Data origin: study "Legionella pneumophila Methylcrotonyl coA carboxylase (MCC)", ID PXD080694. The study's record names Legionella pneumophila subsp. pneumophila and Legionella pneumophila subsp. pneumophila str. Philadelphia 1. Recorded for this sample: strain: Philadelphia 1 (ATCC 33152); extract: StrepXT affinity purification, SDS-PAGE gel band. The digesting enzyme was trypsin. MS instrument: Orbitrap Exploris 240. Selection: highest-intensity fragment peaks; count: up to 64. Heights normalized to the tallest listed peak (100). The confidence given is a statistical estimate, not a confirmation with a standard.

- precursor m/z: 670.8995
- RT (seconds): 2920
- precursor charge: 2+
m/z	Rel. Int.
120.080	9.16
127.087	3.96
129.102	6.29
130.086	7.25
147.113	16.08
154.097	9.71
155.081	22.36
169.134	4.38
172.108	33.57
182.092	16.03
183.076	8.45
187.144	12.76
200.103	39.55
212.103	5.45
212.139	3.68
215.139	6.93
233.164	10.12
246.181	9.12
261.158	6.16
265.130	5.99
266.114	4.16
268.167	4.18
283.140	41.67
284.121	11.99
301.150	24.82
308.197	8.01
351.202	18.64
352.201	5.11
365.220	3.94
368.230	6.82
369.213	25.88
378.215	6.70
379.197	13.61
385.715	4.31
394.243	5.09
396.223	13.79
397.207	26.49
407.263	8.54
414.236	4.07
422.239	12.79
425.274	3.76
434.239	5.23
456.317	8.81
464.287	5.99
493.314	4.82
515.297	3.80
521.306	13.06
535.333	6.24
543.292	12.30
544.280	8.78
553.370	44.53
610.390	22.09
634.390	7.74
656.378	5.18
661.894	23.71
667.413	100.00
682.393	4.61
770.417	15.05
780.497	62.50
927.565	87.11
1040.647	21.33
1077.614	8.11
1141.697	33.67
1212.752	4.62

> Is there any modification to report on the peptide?
No, nothing to report.

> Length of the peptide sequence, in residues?
The peptide has 13 residues.

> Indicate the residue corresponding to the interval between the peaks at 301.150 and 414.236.
The residue matching the gap of 113.086 is leucine or isoleucine (L/I), residue mass 113.084.

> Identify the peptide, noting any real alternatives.
QATIFLGGPPLVK, 99%

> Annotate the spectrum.
147.113: y1+ +K, 246.181: y2+ +V, 456.317: y4+ +PL, 553.370: y5+ +P, 610.390: y6+ +G, 667.413: y7+ +G, 780.497: y8+ +L, 927.565: y9+ +F, 464.287: y9++, 1040.647: y10+ +I, 1141.697: y11+ +T, 200.103: b2+ +QA, 301.150: b3+ +T, 414.236: b4+ +I, 129.102: y1-H2O+, 130.086: y1-NH3+, 182.092: b2-H2O+, 183.076: b2-NH3+, 283.140: b3-H2O+, 284.121: b3-NH3+, 396.223: b4-H2O+, 397.207: b4-NH3+, 543.292: b5-H2O+, 544.280: b5-NH3+, 656.378: b6-H2O+, 770.417: b8-H2O+, 1077.614: b11-H2O+, 172.108: a2+, 661.894: parent-H2O++, 127.087: int GP-CO, 155.081: int GP, 187.144: int TI-CO, 212.103: int GGP, 215.139: int TI, 233.164: int IF-CO, 261.158: int IF, 308.197: int PPL, 365.220: int GPPL, 407.263: int PPLV, 120.080: immonium F